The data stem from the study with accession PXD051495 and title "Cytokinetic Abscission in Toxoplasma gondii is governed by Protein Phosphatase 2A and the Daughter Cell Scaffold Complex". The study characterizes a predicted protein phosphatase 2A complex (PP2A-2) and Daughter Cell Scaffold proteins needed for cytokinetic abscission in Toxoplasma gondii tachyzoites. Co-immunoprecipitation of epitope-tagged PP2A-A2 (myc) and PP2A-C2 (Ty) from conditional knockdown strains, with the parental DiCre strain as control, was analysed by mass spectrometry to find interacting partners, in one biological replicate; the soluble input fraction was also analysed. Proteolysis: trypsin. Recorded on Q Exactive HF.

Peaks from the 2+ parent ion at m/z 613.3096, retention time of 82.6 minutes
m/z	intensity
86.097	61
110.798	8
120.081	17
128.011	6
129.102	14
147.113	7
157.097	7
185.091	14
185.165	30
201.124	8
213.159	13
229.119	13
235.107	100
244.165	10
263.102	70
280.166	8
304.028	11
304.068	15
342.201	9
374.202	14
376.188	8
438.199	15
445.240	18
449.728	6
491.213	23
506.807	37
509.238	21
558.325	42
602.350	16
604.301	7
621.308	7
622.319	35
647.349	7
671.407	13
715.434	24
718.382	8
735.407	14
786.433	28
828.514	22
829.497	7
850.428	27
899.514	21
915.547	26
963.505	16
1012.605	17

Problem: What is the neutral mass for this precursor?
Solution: Computed: 1224.605 Da. Method: (m/z − 1.00728) × 2.

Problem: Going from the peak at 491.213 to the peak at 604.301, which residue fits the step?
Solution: The spacing of 113.088 matches leucine or isoleucine (L/I), whose residue mass is 113.084.

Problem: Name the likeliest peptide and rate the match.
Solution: DFLDIIASGM[Oxidation]K [99%]

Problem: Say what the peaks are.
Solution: a_2 235.11; b_2 263.10; imm. L/I 86.10; y_6-CH4SO 558.33; y_6 622.32; y_8-CH4SO 786.43; y_8 850.43; b_4 491.21; y_9-CH4SO 899.51; y_5 509.24; y_5-CH4SO 445.24; imm. F 120.08; y_9 963.51; y_4 438.20; y_4-CH4SO 374.20; y_1-H2O 129.10; y_7 735.41; y_7-CH4SO 671.41; internal-LD 229.12; internal-LDI 342.20; b_3 376.19; internal-LD-CO 201.12; y_7-NH3 718.38; y_1 147.11; b_5 604.30

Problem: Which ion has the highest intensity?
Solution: It is a_2 at m/z 235.107: the first 2 residues (DF), charge 1+, minus CO.

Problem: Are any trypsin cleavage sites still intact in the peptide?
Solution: No.

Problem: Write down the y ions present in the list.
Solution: y1, y4, y5, y6, y7, y8 and y9.

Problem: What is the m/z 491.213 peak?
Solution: For m/z 491.213, the assignment is b_4: the first 4 residues (DFLD), charge 1+.